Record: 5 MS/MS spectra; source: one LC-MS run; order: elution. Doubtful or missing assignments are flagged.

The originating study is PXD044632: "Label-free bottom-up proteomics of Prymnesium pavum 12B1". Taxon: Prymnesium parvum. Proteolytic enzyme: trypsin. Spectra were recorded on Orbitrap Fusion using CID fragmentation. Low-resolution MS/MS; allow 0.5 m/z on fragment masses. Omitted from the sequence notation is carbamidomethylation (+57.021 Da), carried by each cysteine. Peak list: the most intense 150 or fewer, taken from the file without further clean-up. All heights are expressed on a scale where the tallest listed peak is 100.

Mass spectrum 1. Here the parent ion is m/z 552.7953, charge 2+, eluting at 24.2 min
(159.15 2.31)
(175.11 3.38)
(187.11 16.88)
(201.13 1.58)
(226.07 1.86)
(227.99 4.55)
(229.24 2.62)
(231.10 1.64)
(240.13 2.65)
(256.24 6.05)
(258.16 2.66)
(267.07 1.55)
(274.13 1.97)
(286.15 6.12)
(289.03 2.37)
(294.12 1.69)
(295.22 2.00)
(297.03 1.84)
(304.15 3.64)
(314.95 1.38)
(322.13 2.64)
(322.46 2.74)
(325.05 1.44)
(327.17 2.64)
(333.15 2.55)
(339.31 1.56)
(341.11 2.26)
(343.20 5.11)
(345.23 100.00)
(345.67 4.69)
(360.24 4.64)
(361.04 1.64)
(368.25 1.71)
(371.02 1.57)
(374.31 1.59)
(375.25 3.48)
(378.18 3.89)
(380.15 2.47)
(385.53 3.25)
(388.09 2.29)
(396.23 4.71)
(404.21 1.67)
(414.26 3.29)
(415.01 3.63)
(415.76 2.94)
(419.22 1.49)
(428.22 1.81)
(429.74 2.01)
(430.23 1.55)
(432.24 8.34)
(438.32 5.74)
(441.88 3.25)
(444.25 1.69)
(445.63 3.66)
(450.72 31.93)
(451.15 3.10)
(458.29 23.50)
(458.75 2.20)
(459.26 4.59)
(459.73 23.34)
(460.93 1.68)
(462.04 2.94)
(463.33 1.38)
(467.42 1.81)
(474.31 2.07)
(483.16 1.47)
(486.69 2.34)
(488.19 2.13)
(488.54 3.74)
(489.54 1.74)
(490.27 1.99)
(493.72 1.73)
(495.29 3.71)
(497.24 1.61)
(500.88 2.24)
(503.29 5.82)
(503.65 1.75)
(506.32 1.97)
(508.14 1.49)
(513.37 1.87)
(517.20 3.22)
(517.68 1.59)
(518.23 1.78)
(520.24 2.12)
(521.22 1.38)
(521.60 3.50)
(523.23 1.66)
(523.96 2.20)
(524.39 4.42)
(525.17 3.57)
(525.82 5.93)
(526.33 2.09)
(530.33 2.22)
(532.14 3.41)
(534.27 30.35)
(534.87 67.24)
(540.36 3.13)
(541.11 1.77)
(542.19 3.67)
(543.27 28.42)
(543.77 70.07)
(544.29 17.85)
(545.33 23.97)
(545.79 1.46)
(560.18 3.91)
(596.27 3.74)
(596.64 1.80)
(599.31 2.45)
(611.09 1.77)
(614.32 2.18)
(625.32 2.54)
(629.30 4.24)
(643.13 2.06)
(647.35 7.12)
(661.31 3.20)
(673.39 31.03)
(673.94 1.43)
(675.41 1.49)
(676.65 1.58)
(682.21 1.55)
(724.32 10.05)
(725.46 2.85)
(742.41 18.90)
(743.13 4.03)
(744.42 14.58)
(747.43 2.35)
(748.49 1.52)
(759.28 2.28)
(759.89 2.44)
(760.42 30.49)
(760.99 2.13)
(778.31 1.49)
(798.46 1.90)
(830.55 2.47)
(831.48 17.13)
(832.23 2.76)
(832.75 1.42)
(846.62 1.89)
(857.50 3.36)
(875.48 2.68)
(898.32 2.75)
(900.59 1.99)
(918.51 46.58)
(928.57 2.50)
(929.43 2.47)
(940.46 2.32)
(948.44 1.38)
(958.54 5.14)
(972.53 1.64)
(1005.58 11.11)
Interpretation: VSSSAQSLPTK
P(correct): 0.99
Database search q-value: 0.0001
Source protein: Regulator of microtubule dynamics protein 1 (AB1Y20_009021, A0AB34K4I3)
Interpreted peaks:
345.23	y3
543.77	prec-H2O++
918.51	y9
450.72	y9-H2O++
673.39	y6
760.42	b8
543.27	b6-NH3
545.33	y5
458.29	y4
459.73	y9++
742.41	b8-H2O
831.48	y8
187.11	b2
744.42	y7
1005.58	y10
432.24	b5
647.35	b7
256.24	b3-H2O
958.54	b10
343.20	b4-H2O
629.30	b7-H2O
857.50	b9
414.26	b5-H2O
327.17	y3-H2O
333.15	a4
940.46	b10-H2O
159.15	a2

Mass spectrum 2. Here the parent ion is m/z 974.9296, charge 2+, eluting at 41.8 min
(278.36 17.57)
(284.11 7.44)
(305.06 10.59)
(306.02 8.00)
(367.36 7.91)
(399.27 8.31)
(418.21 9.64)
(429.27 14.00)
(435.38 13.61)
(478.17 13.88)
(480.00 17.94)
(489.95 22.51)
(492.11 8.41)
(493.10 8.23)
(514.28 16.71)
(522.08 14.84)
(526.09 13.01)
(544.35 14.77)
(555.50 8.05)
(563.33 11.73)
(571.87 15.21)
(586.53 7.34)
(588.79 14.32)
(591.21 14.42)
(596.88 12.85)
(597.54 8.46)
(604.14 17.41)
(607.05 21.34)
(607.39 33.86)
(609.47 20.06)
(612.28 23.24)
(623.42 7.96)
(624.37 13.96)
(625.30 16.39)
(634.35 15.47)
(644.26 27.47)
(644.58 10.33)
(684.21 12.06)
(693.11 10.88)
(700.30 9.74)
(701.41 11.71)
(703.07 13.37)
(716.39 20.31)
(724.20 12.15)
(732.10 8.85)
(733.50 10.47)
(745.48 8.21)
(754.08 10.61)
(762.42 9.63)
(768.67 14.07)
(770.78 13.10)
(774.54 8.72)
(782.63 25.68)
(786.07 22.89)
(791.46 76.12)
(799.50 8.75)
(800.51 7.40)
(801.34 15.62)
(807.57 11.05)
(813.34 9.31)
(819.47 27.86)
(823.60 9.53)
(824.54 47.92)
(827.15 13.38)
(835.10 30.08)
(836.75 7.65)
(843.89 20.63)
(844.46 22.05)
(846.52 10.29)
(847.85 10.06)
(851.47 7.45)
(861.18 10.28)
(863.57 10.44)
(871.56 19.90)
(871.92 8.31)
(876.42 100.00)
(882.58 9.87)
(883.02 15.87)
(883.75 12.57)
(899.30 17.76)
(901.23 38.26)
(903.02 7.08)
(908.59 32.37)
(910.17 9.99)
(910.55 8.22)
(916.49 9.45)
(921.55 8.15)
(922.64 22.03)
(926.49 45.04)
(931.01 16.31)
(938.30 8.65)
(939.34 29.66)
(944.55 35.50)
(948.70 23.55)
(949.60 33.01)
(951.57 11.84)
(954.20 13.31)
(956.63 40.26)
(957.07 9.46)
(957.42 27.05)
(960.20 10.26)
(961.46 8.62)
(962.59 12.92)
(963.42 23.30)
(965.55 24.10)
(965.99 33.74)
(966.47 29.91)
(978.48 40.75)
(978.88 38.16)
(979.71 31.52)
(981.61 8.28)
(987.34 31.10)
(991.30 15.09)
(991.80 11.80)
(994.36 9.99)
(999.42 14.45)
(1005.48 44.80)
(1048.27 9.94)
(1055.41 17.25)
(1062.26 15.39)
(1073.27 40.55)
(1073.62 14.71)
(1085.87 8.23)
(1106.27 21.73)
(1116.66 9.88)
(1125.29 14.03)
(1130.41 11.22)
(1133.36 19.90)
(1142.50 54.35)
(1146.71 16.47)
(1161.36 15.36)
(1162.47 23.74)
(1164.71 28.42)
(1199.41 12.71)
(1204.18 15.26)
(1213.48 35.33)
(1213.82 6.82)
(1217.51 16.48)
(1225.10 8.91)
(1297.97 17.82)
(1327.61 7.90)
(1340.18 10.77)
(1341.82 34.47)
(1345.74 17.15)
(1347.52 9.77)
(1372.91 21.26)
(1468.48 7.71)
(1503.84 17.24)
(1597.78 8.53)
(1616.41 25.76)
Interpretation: FDEESQAHEGSQSALSAR
P(correct): 0.99
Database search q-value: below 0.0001
Source protein: Sey1/RHD3-like three-helix bundle domain-containing protein (AB1Y20_020483, A0AB34JUQ3)
Interpreted peaks:
876.42	y9
1142.50	y11
926.49	b8-H2O
1005.48	y10
1073.27	b9
901.23	y17++
944.55	b8
1213.48	y12
1341.82	y13
607.39	y12++
965.99	prec-H2O++
819.47	y8
604.14	y6
1055.41	b9-H2O
1217.51	b11
1199.41	b11-H2O
1130.41	b10
1327.61	b12-H2O
586.53	y6-H2O

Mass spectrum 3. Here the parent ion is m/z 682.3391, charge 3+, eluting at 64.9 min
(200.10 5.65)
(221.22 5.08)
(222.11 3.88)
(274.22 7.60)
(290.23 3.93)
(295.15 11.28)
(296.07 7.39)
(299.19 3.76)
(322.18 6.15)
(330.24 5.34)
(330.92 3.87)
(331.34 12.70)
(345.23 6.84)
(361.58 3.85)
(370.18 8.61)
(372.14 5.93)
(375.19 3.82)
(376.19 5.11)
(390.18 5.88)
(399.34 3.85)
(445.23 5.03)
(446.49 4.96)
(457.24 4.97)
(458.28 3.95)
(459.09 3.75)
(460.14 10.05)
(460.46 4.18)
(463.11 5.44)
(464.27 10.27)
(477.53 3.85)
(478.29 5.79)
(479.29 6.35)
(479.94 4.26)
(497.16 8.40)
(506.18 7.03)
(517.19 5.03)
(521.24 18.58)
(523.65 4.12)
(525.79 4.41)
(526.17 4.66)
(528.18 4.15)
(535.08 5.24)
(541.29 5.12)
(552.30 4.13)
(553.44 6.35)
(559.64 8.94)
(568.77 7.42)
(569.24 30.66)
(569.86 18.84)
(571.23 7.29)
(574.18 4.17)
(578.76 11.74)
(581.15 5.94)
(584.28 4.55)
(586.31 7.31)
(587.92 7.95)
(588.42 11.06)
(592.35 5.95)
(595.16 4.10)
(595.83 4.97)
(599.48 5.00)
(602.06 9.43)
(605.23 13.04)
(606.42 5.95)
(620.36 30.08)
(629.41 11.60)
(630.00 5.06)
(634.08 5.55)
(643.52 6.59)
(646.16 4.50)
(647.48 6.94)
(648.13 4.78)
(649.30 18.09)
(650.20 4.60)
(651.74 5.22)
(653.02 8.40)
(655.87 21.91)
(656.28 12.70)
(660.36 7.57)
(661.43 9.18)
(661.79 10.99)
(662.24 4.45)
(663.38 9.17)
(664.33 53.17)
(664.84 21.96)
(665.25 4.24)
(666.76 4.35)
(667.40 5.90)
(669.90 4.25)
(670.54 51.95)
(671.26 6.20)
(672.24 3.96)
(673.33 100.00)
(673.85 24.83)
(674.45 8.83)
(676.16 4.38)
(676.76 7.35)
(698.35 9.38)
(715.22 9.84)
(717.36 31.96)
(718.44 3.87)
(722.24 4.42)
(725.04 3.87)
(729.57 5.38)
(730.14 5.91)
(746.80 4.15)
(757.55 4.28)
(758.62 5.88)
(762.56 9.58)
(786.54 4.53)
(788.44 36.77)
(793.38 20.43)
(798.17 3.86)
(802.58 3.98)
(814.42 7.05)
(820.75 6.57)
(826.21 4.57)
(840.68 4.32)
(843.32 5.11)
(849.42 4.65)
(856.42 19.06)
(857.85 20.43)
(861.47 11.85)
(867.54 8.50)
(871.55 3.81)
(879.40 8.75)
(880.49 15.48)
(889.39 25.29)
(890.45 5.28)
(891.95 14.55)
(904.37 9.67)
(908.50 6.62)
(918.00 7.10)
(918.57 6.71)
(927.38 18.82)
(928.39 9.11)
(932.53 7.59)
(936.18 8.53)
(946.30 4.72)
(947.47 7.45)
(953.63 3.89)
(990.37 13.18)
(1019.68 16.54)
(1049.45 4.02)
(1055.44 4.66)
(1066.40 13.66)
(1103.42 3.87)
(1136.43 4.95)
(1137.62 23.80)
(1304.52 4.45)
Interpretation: DALKEDALAQTTAEQEGVR
P(correct): 0.99
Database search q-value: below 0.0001
Source protein: indole-3-glycerol-phosphate synthase (AB1Y20_003223, A0AB34JD35)
Interpreted peaks:
788.44	y7
717.36	y6
620.36	y17+++ or b12-H2O++
889.39	y8
664.84	b13++
655.87	b13-H2O++
793.38	b15++
857.85	b16++
856.42	b8
569.86	b11-H2O++
927.38	b9
990.37	y9
331.34	y3
578.76	b11++
629.41	b12++
588.42	y5
464.27	b9++
460.14	y4
928.39	b9 13C
559.64	y10++
936.18	b18++
274.22	y2
890.45	y8 13C
1055.44	b10
718.44	y6 13C

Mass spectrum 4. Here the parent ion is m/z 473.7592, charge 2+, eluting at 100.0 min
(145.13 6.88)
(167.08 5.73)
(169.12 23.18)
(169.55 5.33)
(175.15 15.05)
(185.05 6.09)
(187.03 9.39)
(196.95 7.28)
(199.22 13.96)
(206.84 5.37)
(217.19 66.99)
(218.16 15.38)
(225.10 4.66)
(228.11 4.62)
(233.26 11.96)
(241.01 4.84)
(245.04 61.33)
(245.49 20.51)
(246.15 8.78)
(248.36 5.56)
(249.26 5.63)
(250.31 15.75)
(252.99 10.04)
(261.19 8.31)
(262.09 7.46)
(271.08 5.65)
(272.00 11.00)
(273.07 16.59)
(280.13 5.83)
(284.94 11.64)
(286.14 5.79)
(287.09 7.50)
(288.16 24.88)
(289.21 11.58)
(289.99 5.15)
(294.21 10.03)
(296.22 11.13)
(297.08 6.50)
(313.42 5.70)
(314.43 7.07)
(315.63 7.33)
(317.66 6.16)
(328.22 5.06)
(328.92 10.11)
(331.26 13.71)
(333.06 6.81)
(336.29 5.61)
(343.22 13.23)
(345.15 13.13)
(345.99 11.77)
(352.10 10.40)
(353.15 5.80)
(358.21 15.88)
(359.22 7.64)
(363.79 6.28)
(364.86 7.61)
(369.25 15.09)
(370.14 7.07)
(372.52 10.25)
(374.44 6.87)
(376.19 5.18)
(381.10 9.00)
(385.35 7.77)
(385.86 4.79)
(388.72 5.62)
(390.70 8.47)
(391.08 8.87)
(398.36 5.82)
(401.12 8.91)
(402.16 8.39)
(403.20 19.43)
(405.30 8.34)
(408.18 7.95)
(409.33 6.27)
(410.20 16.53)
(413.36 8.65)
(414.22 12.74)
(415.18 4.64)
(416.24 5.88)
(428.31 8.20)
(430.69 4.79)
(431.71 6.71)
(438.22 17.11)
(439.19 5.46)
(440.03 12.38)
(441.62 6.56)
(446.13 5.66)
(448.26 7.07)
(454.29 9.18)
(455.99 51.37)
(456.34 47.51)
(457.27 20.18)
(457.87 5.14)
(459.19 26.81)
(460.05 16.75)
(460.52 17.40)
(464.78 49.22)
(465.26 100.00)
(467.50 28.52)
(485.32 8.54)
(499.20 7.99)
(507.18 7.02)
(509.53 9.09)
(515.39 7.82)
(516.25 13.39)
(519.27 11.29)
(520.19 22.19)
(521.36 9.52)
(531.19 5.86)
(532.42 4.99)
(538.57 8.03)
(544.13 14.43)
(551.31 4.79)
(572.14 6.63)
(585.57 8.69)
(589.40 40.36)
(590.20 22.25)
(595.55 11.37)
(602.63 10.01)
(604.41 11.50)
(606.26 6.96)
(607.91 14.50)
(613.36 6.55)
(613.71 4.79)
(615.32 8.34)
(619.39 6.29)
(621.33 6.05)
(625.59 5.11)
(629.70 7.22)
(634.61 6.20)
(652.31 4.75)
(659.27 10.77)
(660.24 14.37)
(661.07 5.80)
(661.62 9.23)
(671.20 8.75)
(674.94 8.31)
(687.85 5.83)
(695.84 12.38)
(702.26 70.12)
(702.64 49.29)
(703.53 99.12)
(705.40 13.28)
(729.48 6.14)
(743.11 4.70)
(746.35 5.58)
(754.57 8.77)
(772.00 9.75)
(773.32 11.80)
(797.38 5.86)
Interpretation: LMLWDLR
P(correct): 0.75
Other contenders: LMIWDLR (0.20)
Mass alone cannot separate the I and L versions.
Interpreted peaks (best match):
702.26	y5
217.19	a2
245.04	b2
464.78	prec-H2O++
589.40	y4
288.16	y2
403.20	y3
358.21	b3
175.15	y1
659.27	b5

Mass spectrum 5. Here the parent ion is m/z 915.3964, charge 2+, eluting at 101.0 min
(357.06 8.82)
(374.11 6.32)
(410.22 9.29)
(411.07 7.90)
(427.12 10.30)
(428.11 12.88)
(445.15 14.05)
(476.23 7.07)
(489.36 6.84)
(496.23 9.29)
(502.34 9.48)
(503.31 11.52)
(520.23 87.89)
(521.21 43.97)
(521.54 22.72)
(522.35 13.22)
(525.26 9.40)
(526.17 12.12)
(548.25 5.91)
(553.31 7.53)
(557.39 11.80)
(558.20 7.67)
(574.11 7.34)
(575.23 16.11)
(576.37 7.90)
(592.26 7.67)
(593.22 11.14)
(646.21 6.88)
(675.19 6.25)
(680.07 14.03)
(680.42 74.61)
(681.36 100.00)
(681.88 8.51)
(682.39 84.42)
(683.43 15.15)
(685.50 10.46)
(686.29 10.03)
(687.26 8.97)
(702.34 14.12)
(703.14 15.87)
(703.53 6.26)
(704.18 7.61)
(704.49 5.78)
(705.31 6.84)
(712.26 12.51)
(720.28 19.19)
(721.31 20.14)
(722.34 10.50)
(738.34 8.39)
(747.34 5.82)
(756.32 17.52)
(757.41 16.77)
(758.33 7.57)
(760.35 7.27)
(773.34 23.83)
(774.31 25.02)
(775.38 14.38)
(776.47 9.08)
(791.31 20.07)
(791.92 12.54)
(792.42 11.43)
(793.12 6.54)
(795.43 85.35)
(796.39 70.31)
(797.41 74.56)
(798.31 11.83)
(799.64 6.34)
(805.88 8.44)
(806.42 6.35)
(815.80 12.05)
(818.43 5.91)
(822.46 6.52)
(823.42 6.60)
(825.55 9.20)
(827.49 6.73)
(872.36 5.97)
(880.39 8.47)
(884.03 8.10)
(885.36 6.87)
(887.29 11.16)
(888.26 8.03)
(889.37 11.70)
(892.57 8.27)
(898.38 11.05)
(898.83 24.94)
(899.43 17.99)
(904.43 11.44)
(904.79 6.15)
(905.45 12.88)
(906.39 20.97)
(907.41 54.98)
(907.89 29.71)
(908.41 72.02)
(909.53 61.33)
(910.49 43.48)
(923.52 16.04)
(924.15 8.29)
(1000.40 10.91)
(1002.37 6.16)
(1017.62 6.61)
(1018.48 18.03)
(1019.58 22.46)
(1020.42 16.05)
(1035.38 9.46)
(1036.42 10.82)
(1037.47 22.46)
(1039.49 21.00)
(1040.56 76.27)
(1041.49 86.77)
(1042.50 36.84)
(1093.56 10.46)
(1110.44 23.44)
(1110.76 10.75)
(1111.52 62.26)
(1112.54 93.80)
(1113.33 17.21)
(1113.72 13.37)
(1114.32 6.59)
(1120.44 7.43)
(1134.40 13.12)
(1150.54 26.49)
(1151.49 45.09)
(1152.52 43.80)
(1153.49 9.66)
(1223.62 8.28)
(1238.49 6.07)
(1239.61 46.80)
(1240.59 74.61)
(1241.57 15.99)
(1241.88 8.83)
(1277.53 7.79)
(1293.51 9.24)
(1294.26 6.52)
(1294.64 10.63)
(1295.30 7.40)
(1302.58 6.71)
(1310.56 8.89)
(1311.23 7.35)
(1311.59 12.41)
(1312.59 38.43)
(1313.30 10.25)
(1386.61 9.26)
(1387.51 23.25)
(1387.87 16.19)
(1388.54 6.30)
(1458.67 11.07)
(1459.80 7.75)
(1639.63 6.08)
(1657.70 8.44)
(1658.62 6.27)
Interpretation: SNGDAFQAMLDCPTFR
P(correct): 0.90
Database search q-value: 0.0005
Source protein: Glycerol-3-phosphate dehydrogenase [NAD(+)] (AB1Y20_003030, A0AB34J9N5)
Interpreted peaks:
520.23	y4
795.43	y6
680.42	y5
908.41	y7
1150.54	b11
774.31	b8-NH3
773.34	b8-H2O
1110.44	y9
1039.49	y8
906.39	prec-H2O++
791.31	b8
720.28	b7
1018.48	b10-NH3
575.23	b6-NH3
775.38	b8-NH3 13C
702.34	b7-H2O
445.15	b5
428.11	b5-NH3
905.45	b9-NH3
503.31	y4-NH3
904.43	b9-H2O
1093.56	y9-NH3
427.12	b5-H2O
502.34	y4-H2O
1035.38	b10
1293.51	b12-NH3
1310.56	b12
357.06	b4-NH3
576.37	b6-NH3 13C
592.26	b6
1017.62	b10-H2O
374.11	b4
1238.49	y10